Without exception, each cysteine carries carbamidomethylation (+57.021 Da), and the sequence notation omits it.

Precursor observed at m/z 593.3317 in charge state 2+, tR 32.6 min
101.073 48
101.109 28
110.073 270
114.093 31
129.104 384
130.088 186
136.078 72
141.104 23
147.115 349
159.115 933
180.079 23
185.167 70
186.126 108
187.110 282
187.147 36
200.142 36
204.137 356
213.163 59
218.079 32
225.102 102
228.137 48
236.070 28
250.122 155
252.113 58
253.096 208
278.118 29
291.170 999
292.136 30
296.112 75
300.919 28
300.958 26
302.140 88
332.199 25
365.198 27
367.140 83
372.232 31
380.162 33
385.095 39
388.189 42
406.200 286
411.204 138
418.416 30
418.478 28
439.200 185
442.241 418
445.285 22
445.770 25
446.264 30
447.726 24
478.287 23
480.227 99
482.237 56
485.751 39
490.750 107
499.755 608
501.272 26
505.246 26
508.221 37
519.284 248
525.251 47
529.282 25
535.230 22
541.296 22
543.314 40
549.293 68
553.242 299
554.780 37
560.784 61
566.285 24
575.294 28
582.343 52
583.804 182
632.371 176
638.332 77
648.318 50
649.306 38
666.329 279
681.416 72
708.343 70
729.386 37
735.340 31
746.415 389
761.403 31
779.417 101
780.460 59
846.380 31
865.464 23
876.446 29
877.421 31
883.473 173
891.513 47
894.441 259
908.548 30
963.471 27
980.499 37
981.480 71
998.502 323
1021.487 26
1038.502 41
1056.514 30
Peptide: NYQVVHIQGK, 99%
Mods: none; Monoisotopic mass: 1184.6302 Da; Bonds covered: 7 of 9; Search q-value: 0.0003; Precursor neutral mass: 1184.649 Da; Residues the ladder does not order: N1-Y2, Q3-V4
Peak labels: 101.073 is immonium Q | 101.109 is immonium K | 110.073 is immonium H | 129.104 is y1-H2O | 130.088 is y1-NH3 | 136.078 is immonium Y | 147.115 is y1 | 186.126 is y2-H2O | 187.110 is y2-NH3 | 204.137 is y2 | 250.122 is a2 | 278.118 is b2 | 332.199 is y3 | 445.285 is y4 | 446.264 is y8-NH3²⁺ | 505.246 is b4 | 582.343 is y5 | 681.416 is y6 | 891.513 is y8-NH3 | 908.548 is y8
Likely co-fragmented peptide: SVDHNILDSGK [z=2] - 291.170 is y3 | 302.140 is b3 | 406.200 is y4 | 439.200 is b4 | 519.284 is y5 | 553.242 is b5 | 632.371 is y6 | 666.329 is b6 | 746.415 is y7 | 779.417 is b7 | 883.473 is y8 | 894.441 is b8 | 981.480 is b9 | 998.502 is y9 | 1038.502 is b10

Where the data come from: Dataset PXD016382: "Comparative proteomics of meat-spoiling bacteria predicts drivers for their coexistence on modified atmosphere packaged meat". The sample: material: bacterial cells; medium: meat simulation medium; time: exponential growth phase. Protein cleavage by trypsin. Recorded with HCD fragmentation (instrument: Q Exactive HF-X).